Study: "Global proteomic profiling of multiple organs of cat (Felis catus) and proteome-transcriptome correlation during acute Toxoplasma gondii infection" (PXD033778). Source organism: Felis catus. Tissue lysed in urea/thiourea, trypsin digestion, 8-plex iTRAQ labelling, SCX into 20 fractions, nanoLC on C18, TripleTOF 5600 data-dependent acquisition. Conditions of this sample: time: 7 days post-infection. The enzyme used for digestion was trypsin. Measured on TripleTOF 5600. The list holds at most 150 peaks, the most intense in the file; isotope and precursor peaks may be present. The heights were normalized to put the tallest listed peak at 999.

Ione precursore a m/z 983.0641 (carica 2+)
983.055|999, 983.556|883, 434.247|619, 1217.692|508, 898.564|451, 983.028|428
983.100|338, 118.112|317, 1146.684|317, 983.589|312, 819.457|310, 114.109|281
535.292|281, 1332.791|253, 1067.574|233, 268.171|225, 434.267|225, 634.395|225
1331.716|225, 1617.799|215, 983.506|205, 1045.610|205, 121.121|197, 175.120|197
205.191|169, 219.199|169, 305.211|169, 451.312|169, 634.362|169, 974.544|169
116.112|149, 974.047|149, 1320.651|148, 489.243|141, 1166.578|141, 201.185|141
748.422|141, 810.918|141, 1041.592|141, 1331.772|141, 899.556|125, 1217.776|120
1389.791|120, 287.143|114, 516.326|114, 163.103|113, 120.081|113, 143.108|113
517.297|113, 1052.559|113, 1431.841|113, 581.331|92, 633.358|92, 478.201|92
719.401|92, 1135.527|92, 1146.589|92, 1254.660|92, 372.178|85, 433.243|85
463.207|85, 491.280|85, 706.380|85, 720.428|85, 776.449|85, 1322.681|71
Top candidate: [iTRAQ8plex]-ETVNATFPVAIVMLR
How sure: 99%
Also possible: n/a
Chemical formula: C82[13C]7H149N22[15N]O24S
Theoretical neutral mass: 1964.1072 Da
Matched intensity: 36%
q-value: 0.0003
Assigned peaks: 114.109 = reporter ion; 116.112 = reporter ion; 118.112 = reporter ion; 121.121 = reporter ion; 175.120 = y1; 434.247 = b1; 517.297 = b2-H2O; 634.362 = b3; 720.428 = a4; 748.422 = b4; 819.457 = b5; 898.564 = y8; 974.047 = prec-H2O²⁺; 974.544 = prec-H2O²⁺+i; 1045.610 = y9; 1067.574 = b7; 1146.589 = b8-H2O; 1146.684 = y10; 1217.692 = y11; 1331.772 = y12